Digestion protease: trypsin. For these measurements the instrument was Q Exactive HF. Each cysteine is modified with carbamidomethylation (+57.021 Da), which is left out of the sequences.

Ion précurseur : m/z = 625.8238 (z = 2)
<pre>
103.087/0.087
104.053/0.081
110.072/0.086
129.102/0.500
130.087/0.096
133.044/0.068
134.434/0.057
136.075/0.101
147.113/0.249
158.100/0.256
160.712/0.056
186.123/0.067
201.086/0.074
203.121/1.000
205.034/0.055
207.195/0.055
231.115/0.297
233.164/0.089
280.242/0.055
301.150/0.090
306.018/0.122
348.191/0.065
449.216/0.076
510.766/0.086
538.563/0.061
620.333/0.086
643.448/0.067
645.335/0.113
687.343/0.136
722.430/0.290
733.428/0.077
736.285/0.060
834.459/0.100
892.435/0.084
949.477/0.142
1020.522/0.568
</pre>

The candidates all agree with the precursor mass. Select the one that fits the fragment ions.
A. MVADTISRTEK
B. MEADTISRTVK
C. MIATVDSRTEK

Option A: MVADTISRTEK. Totals of matched b and y ions: 8 for A, 1 for B and 2 for C.

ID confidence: confident
Assigned peaks:
147.113	y1
620.333	y5
733.428	y6
834.459	y7
949.477	y8
1020.522	y9
510.766	y9²⁺
231.115	b2
129.102	y1-H2O
130.087	y1-NH3
203.121	a2
104.053	imm M